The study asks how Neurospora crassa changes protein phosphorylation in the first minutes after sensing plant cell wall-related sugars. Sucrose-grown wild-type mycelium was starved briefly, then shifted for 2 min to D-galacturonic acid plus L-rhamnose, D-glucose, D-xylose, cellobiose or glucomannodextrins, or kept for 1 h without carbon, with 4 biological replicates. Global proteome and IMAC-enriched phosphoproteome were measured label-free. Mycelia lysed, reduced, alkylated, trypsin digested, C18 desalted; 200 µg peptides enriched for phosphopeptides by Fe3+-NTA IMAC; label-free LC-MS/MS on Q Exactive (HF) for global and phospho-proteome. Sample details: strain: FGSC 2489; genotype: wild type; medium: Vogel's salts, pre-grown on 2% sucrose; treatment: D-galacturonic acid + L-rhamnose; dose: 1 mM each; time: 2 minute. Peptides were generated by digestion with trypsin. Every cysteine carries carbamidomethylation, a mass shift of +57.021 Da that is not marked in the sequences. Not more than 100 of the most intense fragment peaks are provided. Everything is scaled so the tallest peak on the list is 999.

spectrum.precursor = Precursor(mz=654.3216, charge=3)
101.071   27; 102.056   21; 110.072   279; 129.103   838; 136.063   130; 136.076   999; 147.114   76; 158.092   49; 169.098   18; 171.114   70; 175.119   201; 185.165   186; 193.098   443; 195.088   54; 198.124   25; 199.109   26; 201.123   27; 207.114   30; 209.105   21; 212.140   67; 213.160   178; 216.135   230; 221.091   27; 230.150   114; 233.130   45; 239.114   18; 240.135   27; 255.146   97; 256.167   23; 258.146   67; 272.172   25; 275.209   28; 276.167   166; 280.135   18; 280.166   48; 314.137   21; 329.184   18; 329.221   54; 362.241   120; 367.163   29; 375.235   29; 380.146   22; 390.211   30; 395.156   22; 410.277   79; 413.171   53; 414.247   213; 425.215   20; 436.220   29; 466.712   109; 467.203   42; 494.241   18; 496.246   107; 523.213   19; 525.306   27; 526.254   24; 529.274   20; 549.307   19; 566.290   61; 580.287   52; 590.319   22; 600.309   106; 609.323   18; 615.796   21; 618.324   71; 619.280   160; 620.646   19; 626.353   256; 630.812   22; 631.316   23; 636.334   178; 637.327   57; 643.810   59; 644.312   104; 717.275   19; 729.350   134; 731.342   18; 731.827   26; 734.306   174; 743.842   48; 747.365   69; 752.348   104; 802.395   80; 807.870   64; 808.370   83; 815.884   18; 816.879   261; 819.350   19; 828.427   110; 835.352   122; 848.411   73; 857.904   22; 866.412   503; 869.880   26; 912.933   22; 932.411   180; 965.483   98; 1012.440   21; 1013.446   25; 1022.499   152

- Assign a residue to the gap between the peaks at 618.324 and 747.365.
  Difference 129.041, in line with glutamate (E) (residue mass 129.043).

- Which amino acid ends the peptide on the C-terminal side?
  The residue is arginine (R).

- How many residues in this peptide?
  It has 16 residues.

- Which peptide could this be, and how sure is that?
  1) TKVENEELRDENESLR [firm, 99%]

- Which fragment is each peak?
  - 102.056: imm E
- 158.092: y1-17
- 175.119: y1
- 212.140: b2-18
- 230.150: b2
- 329.221: b3
- 375.235: y3
- 566.290: y9^2
- 600.309: y5-18
- 618.324: y5
- 620.646: y15^3
- 630.812: y10^2
- 631.316: y10^2+i
- 729.350: b12^2
- 743.842: y12-17^2
- 747.365: y6
- 752.348: y12^2
- 807.870: y13-18^2
- 808.370: y13-17^2
- 816.879: y13^2
- 857.904: y14-17^2
- 866.412: y14^2